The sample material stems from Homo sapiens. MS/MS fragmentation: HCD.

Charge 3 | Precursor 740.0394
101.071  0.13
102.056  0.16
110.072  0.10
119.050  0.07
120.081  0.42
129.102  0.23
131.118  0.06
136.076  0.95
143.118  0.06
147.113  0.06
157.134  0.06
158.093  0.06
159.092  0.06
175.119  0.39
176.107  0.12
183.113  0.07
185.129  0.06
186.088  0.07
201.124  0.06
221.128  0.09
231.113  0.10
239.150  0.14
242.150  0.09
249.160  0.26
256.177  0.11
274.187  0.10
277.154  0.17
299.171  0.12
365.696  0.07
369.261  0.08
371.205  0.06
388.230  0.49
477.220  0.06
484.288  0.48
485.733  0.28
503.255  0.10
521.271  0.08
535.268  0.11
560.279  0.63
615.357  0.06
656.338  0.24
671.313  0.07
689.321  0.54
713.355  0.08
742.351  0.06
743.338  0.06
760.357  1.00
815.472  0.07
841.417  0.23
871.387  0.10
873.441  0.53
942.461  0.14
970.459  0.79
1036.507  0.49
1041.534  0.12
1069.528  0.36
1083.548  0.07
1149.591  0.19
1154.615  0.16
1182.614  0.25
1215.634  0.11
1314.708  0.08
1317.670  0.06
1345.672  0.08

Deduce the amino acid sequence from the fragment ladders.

Precursor m/z = 740.0394, charge = 3+, neutral mass = 2217.096 Da.

y ions, from the C-terminus, starting at water plus a proton (19.018):
y1 175.119: +156.101 = R
y2 274.187: +99.068 = V
y3 388.230: +114.043 = N
y4 503.255: +115.025 = D
y5 560.279: +57.024 = G
y6 689.321: +129.042 = E
y7 760.357: +71.036 = A
y8 873.441: +113.084 = L/I
y9 1036.507: +163.066 = Y
y10 1149.591: +113.084 = L/I
Mass difference, last y ion to MH+: 1068.51 = residues left unassigned

b ions read from the N-terminal end; the starting point is a proton (1.007):
b2 256.177: +255.170 = perhaps R + V (order unknown)
b3 369.261: +113.084 = L/I
b4 484.288: +115.027 = maybe D
b6 656.338: +172.050 = perhaps D + G (order unknown)
b7 713.355: +57.017 = G
b8 841.417: +128.062 = Q
b9 970.459: +129.042 = E
b10 1069.528: +99.069 = V
b11 1182.614: +113.086 = L/I
b12 1345.672: +163.058 = Y

So far the sequence reads (255.170 Da)L(115.027 Da)(172.050 Da)GQEVLYLAEGDNVR, with masses in place of the unread parts. L is written for L/I.

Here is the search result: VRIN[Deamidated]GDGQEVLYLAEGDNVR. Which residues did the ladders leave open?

VR accounts for the 255.170 gap (calc. 255.170).
N[Deamidated] accounts for the 115.027 gap (calc. 115.027).
GD accounts for the 172.050 gap (calc. 172.048).
Total: 2217.103 Da calculated, 2217.096 Da from the precursor.

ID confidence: near certain
Peak assignments: Q immonium = 101.071; E immonium = 102.056; b2-NH3++ = 120.081; Y immonium = 136.076; internal-LA-CO = 157.134; y1-NH3 = 158.093; y1 = 175.119; internal-LA = 185.129; internal-GQ = 186.088; b2-NH3 = 239.150; internal-LY-CO = 249.160; b2 = 256.177; y2 = 274.187; internal-LY = 277.154; b3 = 369.261; y3-NH3 = 371.205; y3 = 388.230; b9-NH3++ = 477.220; b4 = 484.288; b9++ = 485.733; y4 = 503.255; b10++ = 535.268; y5 = 560.279; b6 = 656.338; y6-H2O = 671.313; y6 = 689.321; b7 = 713.355; y7-H2O = 742.351; y7-NH3 = 743.338; y7 = 760.357; b8 = 841.417; y8 = 873.441; a9 = 942.461; b9 = 970.459; y9 = 1036.507; a10 = 1041.534; b10 = 1069.528; y10 = 1149.591; a11 = 1154.615; b11 = 1182.614; b12 = 1345.672